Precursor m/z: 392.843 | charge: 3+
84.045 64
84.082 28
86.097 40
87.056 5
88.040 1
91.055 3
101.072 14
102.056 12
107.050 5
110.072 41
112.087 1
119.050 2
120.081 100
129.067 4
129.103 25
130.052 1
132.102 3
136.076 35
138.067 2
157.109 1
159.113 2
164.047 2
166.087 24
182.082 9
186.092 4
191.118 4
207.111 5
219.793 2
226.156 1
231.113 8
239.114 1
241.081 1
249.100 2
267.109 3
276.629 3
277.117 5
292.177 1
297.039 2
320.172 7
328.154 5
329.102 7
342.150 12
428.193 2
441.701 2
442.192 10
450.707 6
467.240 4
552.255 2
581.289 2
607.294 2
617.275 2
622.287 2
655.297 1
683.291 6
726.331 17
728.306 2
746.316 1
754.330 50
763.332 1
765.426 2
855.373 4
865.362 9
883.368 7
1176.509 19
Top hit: HEREMAEQF, very high, 99%
PTMs: none | Calculated monoisotopic mass: 1175.5030 Da | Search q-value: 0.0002 | Protein: FAS-associated factor 1 (FAF1, Q9UNN5) | Residues: 529-537 | Taxon: Homo sapiens | Neutral mass: 1175.507 Da | Order not fixed by the main ion series: H1-E2, R3-E4
Fragment annotation: 166.087 y1 | 267.109 b2 | 552.255 b4 | 276.629 b4++ | 683.291 b5 | 342.150 b5++ | 754.330 b6 | 883.368 b7 | 442.192 b7++ | 277.117 y2-NH3 | 249.100 b2-H2O | 865.362 b7-H2O | 239.114 a2 | 655.297 a5 | 726.331 a6 | 855.373 a7 | 1176.509 precursor | 84.045 E-H2O immonium | 101.072 Q immonium | 102.056 E immonium | 110.072 H immonium | 112.087 R-NH3 immonium | 120.081 F immonium

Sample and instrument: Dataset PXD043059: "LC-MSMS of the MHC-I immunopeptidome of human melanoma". Sample origin: Homo sapiens. The sample: extract: MHC class I immunoprecipitated peptides. The experiment did not involve protease digestion of the sample. Instrument = orbitrap.